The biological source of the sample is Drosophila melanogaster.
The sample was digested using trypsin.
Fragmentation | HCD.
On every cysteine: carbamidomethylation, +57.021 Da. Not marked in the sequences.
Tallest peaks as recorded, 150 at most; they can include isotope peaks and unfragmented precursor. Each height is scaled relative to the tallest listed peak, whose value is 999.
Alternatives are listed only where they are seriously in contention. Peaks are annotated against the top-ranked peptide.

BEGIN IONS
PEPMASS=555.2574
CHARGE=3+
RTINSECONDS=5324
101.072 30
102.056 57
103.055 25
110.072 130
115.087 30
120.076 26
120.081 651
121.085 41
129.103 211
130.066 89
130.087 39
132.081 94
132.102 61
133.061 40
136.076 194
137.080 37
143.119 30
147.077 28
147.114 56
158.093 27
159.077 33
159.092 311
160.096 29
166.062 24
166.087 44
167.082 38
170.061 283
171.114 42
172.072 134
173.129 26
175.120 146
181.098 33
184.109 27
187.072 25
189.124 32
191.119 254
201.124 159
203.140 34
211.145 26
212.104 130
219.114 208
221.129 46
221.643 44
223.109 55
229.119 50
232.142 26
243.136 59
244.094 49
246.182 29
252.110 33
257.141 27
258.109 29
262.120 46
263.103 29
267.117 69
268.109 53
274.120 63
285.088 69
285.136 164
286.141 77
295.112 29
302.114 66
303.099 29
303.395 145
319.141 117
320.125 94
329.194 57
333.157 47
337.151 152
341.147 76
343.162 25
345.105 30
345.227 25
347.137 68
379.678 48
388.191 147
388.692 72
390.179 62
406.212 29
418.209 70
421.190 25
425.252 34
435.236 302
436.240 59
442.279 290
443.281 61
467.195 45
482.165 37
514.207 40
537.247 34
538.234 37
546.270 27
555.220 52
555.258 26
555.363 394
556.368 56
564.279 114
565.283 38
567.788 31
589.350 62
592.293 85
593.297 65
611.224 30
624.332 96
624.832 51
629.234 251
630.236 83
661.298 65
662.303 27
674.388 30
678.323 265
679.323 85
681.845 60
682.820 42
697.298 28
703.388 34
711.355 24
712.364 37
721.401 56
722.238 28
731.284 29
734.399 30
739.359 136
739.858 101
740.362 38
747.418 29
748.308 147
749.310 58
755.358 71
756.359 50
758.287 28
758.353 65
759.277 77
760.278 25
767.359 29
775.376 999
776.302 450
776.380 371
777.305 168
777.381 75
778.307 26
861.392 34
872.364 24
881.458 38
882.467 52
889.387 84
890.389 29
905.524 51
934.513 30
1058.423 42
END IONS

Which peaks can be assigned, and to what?
175.120 y1+ | 435.236 y3+ | 564.279 y4+ | 678.323 y5+ | 775.376 y6+ | 388.191 y6++ | 285.136 b2+ | 514.207 b4+ | 629.234 b5+ | 776.302 b6+ | 889.387 b7+ | 158.093 y1-NH3+ | 418.209 y3-NH3+ | 546.270 y4-H2O+ | 661.298 y5-NH3+ | 758.353 y6-NH3+ | 379.678 y6-NH3++ | 611.224 b5-H2O+ | 758.287 b6-H2O+ | 759.277 b6-NH3+ | 872.364 b7-NH3+ | 257.141 a2+ | 748.308 a6+ | 861.392 a7+ | 555.258 p+++ | 184.109 int PN-CO | 211.145 int IP | 212.104 int PN | 244.094 int NE | 252.110 int HN | 263.103 int DF | 341.147 int PNE | 345.105 int NDD | 482.165 int HNDD | 102.056 immonium E | 110.072 immonium H | 120.081 immonium F | 136.076 immonium Y | 121.085 immonium F iso1 | 137.080 immonium Y iso1 | 388.692 y6++ iso1 | 436.240 y3+ iso1 | 565.283 y4+ iso1 | 630.236 b5+ iso1 | 662.303 y5-NH3+ iso1 | 679.323 y5+ iso1 | 749.310 a6+ iso1 | 760.278 b6-NH3+ iso1 | 776.380 y6+ iso1 | 777.305 b6+ iso1 | 777.381 y6+ iso2 | 778.307 b6+ iso2 | 890.389 b7+ iso1

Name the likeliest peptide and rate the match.
FHNDDFIPNEPYR
ID confidence: confident, 99%

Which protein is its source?
(S)-3-amino-2-methylpropionate transaminase (Gabat, Q8MYV0), residues 352 to 364; the same sequence is also encoded elsewhere (other genes: 1).

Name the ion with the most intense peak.
The signal at m/z 775.376 corresponds to y6+, namely the last 6 residues (PNEPYR), charge 1+.